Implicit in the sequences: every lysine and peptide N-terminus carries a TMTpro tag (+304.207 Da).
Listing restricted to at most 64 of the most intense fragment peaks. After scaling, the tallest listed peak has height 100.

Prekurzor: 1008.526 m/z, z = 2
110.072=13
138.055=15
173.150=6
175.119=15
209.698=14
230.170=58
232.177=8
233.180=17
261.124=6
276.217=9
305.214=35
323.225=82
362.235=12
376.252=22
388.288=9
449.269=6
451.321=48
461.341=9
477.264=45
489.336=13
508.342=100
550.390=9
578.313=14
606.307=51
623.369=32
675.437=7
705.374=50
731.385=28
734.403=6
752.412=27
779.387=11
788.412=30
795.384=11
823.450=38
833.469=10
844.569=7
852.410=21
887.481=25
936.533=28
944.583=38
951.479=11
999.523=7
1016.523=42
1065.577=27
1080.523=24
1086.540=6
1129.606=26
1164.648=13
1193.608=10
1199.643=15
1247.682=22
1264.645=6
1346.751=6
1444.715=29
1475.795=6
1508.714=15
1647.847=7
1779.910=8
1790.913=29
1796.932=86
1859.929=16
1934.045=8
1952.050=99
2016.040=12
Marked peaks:
305.214 → intact tag
362.235 → b1
449.269 → a2
451.321 → y1
477.264 → b2
508.342 → y2
578.313 → a3
606.307 → b3
623.369 → y3
705.374 → b4
734.403 → y4-18
752.412 → y4
788.412 → b5-64
823.450 → y5
852.410 → b5
887.481 → b6-64
936.533 → y6
951.479 → b6
999.523 → parent-18(2+)
1016.523 → b7-64
1065.577 → y7
1080.523 → b7
1129.606 → b8-64
1164.648 → y8
1193.608 → b8
1247.682 → y9-64
1264.645 → b9
1346.751 → y10-64
1444.715 → b11-64
1475.795 → y11-64
1508.714 → b11
2016.040 → parent
Putative peptide: GDEVM(ox)VELAEN(deam)GK (almost certain)
Modifications: oxidation on M5 and deamidation on N11
Formula: C73[13C]14H144N16[15N]4O31S
Backbone bonds with an ion: 12 of 12
Protein match: Myosin-10 (MYH10, P35580)
Location: 55-67
Observed mass: 2015.037 Da
Order not fixed by the main ion series: none

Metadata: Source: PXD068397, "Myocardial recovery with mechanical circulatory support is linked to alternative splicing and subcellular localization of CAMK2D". Material from Homo sapiens was analysed. Proteins were subjected to digestion with trypsin. Run on Q Exactive HF-X. Fragment m/z values are singly charged equivalents where a charge could be assigned, and as recorded otherwise.